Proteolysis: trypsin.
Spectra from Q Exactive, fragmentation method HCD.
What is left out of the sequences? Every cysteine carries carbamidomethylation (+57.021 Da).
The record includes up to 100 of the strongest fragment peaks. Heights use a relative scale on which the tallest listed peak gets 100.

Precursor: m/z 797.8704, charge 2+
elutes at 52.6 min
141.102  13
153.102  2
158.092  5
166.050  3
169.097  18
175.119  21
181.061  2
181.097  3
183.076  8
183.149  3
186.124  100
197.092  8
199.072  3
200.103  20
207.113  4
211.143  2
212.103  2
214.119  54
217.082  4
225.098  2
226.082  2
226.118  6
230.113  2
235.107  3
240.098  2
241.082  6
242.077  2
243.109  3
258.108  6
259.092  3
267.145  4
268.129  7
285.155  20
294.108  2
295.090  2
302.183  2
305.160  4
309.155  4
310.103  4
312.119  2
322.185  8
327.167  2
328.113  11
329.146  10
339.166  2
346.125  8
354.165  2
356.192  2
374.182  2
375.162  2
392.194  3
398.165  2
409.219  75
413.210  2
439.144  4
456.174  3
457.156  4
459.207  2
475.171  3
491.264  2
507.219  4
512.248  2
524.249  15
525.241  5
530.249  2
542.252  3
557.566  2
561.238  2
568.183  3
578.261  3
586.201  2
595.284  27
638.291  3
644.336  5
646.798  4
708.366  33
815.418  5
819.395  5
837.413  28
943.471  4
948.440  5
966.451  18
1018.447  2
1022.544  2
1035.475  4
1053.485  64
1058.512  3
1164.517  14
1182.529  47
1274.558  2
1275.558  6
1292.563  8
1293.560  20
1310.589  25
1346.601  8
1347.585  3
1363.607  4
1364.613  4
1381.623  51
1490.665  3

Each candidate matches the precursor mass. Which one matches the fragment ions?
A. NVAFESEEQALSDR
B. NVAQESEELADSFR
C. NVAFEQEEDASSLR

NVAQESEELADSFR, option B.

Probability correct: 99%
Assigned peaks:
* 175.119 = y_1
* 322.185 = y_2
* 409.219 = y_3
* 524.249 = y_4
* 595.284 = y_5
* 708.366 = y_6
* 837.413 = y_7
* 966.451 = y_8
* 1053.485 = y_9
* 1182.529 = y_10
* 1310.589 = y_11
* 1381.623 = y_12
* 214.119 = b_2
* 285.155 = b_3
* 413.210 = b_4
* 542.252 = b_5
* 158.092 = y_1-NH3
* 305.160 = y_2-NH3
* 392.194 = y_3-NH3
* 507.219 = y_4-NH3
* 578.261 = y_5-NH3
* 819.395 = y_7-H2O
* 948.440 = y_8-H2O
* 1035.475 = y_9-H2O
* 1164.517 = y_10-H2O
* 1292.563 = y_11-H2O
* 1293.560 = y_11-NH3
* 646.798 = y_11-H2O++
* 1363.607 = y_12-H2O
* 197.092 = b_2-NH3
* 267.145 = b_3-H2O
* 268.129 = b_3-NH3
* 186.124 = a_2
* 199.072 = internal ES-H2O
* 200.103 = internal AQ
* 207.113 = internal SF-CO
* 217.082 = internal ES
* 230.113 = internal QE-CO
* 235.107 = internal SF
* 240.098 = internal QE-H2O
* 241.082 = internal EE-H2O
* 258.108 = internal QE
* 259.092 = internal EE
* 328.113 = internal ESE-H2O
* 329.146 = internal AQE
* 346.125 = internal ESE
* 459.207 = internal SEEL
* 475.171 = internal ESEE
* 1364.613 = y_12-H2O isotope